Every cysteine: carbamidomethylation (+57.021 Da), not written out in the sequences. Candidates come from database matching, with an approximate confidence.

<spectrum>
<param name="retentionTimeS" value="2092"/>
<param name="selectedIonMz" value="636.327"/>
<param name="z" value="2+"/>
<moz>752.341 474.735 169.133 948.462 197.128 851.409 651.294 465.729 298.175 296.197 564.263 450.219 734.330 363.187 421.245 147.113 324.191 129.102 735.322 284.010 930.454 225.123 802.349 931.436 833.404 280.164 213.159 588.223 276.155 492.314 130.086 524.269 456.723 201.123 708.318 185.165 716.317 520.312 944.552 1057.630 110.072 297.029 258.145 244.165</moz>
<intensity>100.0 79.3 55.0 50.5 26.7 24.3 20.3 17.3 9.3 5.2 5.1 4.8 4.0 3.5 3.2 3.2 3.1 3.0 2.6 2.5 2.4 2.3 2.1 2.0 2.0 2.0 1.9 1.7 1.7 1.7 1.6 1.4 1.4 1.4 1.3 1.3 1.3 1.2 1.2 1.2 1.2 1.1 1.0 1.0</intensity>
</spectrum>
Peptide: [-17.0265]-QLVPVTSNSSEK - confident, 99%
PTMs: cyclisation to pyroglutamate on the N-terminus
Intensity explained: 85%
Protein match: U3 small nucleolar RNA-associated protein 4 homolog (UTP4, Q969X6)
Species: Homo sapiens
Precursor neutral mass: 1270.639 Da
Stretches of unproven order: Q1-L2
Identified fragments: 129.102 is y(1)-18, 130.086 is y(1)-17, 147.113 is y(1), 185.165 is LV-28 internal, 197.128 is a(2), 201.123 is VT internal, 213.159 is LV internal, 225.123 is b(2), 258.145 is y(2)-18, 276.155 is y(2), 280.164 is PVT-18 internal, 296.197 is a(3), 298.175 is PVT internal, 324.191 is b(3), 363.187 is y(3), 421.245 is b(4), 450.219 is y(4), 465.729 is y(9)-18^2+, 474.735 is y(9)^2+, 492.314 is a(5), 520.312 is b(5), 524.269 is y(10)^2+, 564.263 is y(5), 651.294 is y(6), 734.330 is y(7)-18, 735.322 is y(7)-17, 752.341 is y(7), 833.404 is y(8)-18, 851.409 is y(8), 930.454 is y(9)-18, 931.436 is y(9)-17, 948.462 is y(9)

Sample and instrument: Derived from Homo sapiens. Method used for fragmentation: HCD.